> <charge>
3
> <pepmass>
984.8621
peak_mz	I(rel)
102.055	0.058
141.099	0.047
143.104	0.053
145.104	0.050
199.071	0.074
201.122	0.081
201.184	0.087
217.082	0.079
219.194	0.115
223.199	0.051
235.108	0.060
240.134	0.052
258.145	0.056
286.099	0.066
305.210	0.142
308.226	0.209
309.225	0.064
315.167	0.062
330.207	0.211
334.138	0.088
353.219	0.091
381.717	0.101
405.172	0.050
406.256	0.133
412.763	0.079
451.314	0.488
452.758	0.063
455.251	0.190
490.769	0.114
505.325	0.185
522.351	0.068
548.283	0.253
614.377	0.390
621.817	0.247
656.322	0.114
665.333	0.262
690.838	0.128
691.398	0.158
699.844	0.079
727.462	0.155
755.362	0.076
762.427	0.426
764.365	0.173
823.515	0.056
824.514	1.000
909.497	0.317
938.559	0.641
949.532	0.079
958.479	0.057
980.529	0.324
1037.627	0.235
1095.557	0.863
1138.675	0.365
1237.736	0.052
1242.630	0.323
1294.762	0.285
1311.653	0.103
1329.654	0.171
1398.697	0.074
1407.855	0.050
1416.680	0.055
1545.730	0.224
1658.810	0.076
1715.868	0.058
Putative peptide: (+304.21)-TVGEAFADFSSELGVTVNPLYK(+304.21) (confidence 99%)
Elemental formula: C121[13C]14H210N30[15N]2O41
Mass error: -3.3 ppm
Matched intensity: 72%
Backbone bonds with an ion: 20 of 21
Protein match: Uncharacterized protein (PHATRDRAFT_37959, B7G4J1)
Protein positions: 67-88
Species: Phaeodactylum tricornutum
Marked peaks:
102.06  immonium E
199.07  internal-SE-18
201.12  internal-VT
217.08  internal-SE
235.11  internal-FS
240.13  internal-GVT-18
258.15  internal-GVT
305.21  cleaved tag
315.17  internal-TVN
334.14  internal-FAD
405.17  internal-GEAF
406.26  b(1)
412.76  y(4)^2
451.31  y(1)
505.33  b(2)
614.38  y(2)
691.40  b(4)
727.46  y(3)
762.43  b(5)
824.51  y(4)
909.50  b(6)
938.56  y(5)
980.53  b(7)
1037.63  y(6)
1095.56  b(8)
1138.68  y(7)
1237.74  y(8)
1242.63  b(9)
1294.76  y(9)
1311.65  b(10)-18
1329.65  b(10)
1398.70  b(11)-18
1407.86  y(10)
1416.68  b(11)
1545.73  b(12)
1658.81  b(13)

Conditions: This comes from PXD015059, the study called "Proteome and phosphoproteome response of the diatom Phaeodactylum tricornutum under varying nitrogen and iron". Sample from Phaeodactylum tricornutum. Recorded for this sample: material: cells. The peptides result from digestion with trypsin. The spectra were recorded on LTQ Orbitrap Velos.